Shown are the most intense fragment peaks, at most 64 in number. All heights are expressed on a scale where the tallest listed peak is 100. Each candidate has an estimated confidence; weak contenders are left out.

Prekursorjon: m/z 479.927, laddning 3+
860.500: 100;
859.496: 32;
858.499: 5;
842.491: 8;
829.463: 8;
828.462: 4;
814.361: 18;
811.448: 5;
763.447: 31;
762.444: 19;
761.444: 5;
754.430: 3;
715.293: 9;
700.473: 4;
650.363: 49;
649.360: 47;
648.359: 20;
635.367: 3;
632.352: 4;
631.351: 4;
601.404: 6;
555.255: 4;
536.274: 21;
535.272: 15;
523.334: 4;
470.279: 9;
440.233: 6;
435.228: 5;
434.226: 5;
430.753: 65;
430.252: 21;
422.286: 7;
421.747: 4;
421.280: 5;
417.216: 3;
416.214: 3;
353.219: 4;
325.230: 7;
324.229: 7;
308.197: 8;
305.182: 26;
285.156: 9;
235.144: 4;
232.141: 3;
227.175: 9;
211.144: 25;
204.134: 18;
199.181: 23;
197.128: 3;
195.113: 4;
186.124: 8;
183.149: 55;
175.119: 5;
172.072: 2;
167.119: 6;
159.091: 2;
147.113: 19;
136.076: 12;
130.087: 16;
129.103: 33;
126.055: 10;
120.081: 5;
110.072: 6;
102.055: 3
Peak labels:
y1 +R: 175.12
y2 +G: 232.14
y4 +AH: 440.23
y5 +D: 555.26
y6 +C(+57.02): 715.29
y7 +V: 814.36
b2 +IL: 227.18
a2: 199.18
H immonium: 110.07
Leading candidate: ILLNGIVC(+57.02)DAHGR, strong, 90%
Share of listed intensity explained: 9%; Protein: valine--tRNA ligase (ValRS-m, Q9VSR7); Species: Drosophila melanogaster; Order not fixed by the main ion series: L3-I6, A10-H11

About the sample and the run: The origin of the sample is Drosophila melanogaster. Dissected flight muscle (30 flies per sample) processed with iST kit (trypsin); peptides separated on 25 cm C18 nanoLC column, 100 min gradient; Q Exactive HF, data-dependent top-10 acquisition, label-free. Sample details: material: flight muscle. Proteolysis was carried out with trypsin. MS instrument: Q Exactive HF | fragmentation: HCD.